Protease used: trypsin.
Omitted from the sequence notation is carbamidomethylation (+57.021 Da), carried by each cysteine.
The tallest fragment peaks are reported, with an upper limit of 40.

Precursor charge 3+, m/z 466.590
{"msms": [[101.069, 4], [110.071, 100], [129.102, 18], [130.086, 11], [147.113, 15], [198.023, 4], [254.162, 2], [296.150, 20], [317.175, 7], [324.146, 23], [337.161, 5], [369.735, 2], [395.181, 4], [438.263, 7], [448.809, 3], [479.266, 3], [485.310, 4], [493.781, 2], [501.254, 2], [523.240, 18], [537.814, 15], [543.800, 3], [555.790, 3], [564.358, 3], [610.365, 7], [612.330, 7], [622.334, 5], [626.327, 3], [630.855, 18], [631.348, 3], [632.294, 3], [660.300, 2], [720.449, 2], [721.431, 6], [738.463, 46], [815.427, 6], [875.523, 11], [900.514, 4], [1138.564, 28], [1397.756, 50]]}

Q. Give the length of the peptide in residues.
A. Length: 11 residues.

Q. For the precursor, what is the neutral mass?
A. By the relation M = (m/z − 1.00728) × 3, M is 1396.748 Da.

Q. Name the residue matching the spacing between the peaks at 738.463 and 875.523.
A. The difference is 137.060, which corresponds to histidine (H), residue mass 137.059.

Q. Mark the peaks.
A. 147.113 [y1 +K], 485.310 [y4 +PQL], 738.463 [y6 +PR], 369.735 [y6^2+], 875.523 [y7 +H], 438.263 [y7^2+], 537.814 [y9^2+ +AQ], 630.855 [y10^2+ +W], 324.146 [b2 +HW], 395.181 [b3 +A], 523.240 [b4 +Q], 660.300 [b5 +H], 1138.564 [b9], 626.327 [b10^2+ +L], 129.102 [y1-H2O], 130.086 [y1-NH3], 721.431 [y6-NH3], 493.781 [y8-NH3^2+], 622.334 [y10-NH3^2+], 296.150 [a2], 1397.756 [prec], 254.162 [int PR], 337.161 [int AQH], 110.071 [imm(H)]

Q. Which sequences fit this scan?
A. {"HWAQHPRPQLK": "99%"}